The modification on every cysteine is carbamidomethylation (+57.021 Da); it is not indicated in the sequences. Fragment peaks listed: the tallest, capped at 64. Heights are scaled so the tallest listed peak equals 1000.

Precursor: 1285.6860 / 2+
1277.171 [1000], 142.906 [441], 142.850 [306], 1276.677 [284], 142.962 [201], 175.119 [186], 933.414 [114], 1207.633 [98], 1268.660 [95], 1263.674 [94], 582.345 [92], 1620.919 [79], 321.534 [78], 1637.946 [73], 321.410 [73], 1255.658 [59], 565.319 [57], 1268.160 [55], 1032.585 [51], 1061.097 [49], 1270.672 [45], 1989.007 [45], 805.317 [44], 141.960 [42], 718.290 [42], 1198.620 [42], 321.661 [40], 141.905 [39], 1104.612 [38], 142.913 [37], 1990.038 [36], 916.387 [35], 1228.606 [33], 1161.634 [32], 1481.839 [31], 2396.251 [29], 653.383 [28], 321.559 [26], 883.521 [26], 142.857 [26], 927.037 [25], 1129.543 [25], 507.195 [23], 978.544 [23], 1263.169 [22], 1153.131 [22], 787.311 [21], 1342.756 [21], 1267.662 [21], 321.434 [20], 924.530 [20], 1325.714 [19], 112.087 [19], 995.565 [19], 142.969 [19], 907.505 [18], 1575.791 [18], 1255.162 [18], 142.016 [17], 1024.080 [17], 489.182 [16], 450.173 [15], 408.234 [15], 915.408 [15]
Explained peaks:
- 175.119: y1+
- 582.345: y5+
- 653.383: y6+
- 924.530: y9+
- 995.565: y10+
- 1342.756: y13+
- 1637.946: y16+
- 883.521: y17++
- 927.037: y18++
- 1032.585: y20++
- 1061.097: y21++
- 1104.612: y22++
- 1161.634: y23++
- 450.173: b4+
- 507.195: b5+
- 718.290: b7+
- 805.317: b8+
- 933.414: b9+
- 1129.543: b11+
- 1228.606: b12+
- 1575.791: b15+
- 1989.007: b20+
- 2396.251: b24+
- 1198.620: b24++
- 565.319: y5-NH3+
- 907.505: y9-NH3+
- 978.544: y10-NH3+
- 1325.714: y13-NH3+
- 1620.919: y16-NH3+
- 1024.080: y20-NH3++
- 1153.131: y23-NH3++
- 489.182: b5-H2O+
- 787.311: b8-H2O+
- 915.408: b9-H2O+
- 916.387: b9-NH3+
- 1276.677: p-H2O++
- 1277.171: p-NH3++
- 408.234: internal PPGR
- 112.087: Imm-R-NH3
Best hit: (-17.03)-QHNSGPNSKPVVSFIAGLTAPPGRR (99%)
PTMs: cyclisation to pyroglutamate on the N-terminus; Formula: C113H180N36O33; Taxon: Homo sapiens

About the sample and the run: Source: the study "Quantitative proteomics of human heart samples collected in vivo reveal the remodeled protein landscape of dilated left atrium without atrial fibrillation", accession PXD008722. The sample was sourced from Homo sapiens. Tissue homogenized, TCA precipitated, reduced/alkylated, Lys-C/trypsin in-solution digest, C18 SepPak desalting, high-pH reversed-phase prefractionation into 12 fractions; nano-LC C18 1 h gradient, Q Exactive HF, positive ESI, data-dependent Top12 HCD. Experimental condition: material: right atrium biopsy; clinical group: mitral valve regurgitation; fraction: 8. Digest: trypsin. For these spectra the fragmentation method was HCD.